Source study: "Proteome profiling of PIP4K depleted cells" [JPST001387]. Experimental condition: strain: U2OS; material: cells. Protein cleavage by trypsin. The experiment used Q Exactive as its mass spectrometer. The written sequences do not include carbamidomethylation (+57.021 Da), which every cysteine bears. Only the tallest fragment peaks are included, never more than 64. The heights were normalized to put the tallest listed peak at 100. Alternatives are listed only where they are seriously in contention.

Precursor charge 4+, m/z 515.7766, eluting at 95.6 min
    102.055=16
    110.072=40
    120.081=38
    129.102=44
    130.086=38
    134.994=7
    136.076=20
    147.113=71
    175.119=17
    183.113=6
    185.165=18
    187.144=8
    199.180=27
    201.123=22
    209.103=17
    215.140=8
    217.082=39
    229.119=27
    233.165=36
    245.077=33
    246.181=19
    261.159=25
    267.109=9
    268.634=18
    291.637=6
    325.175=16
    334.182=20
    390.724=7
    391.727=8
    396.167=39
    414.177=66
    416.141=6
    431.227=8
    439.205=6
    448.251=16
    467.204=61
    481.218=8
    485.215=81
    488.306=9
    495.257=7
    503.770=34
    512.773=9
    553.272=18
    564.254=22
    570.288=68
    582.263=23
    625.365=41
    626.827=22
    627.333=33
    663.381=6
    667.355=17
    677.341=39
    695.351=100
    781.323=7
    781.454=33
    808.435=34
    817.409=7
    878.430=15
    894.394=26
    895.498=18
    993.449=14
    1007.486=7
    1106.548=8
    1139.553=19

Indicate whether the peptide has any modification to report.
No, there is none to report.

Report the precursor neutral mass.
2059.077 Da, the result of (m/z minus 1.00728) times 4.

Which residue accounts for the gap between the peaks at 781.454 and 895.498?
The two peaks differ by 114.044; this matches asparagine (N), residue mass 114.043.

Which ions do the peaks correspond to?
| m/z | ion |
|---|---|
| 695.351 | b6 |
| 485.215 | b4 |
| 147.113 | y1 |
| 570.288 | y10(2+) |
| 414.177 | b3 |
| 467.204 | b4-H2O |
| 129.102 | y1-H2O |
| 625.365 | y5 |
| 110.072 | immonium H |
| 217.082 | internal-DE-CO |
| 396.167 | b3-H2O |
| 677.341 | b6-H2O |
| 130.086 | y1-NH3 |
| 120.081 | immonium F |
| 808.435 | b7 |
| 503.770 | y9-H2O(2+) |
| 627.333 | y11(2+) iso1 |
| 245.077 | internal-DE |
| 781.454 | y7 |
| 229.119 | internal-ID |
| 261.159 | y7(3+) |
| 582.263 | b5 |
| 201.123 | internal-ID-CO |
| 626.827 | y11(2+) |
| 564.254 | b5-H2O |
| 246.181 | y2 |
| 895.498 | y8 |
| 667.355 | a6 |
| 209.103 | internal-HA |
| 448.251 | y8(2+) |
| 102.055 | a1 |
| 512.773 | y9(2+) |
| 267.109 | internal-HE |
| 488.306 | y4 |
| 291.637 | b5(2+) |
| 416.141 | internal-DENG |

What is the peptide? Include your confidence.
EFHAPLIIDENGVHELVK
ID confidence: 0.99

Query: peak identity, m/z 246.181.
At m/z 246.181 the ion is y2, which denotes the last 2 residues (VK), charge 1+.

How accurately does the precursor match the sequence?
Since the calculated m/z is 515.7757, the error works out to +1.7 ppm.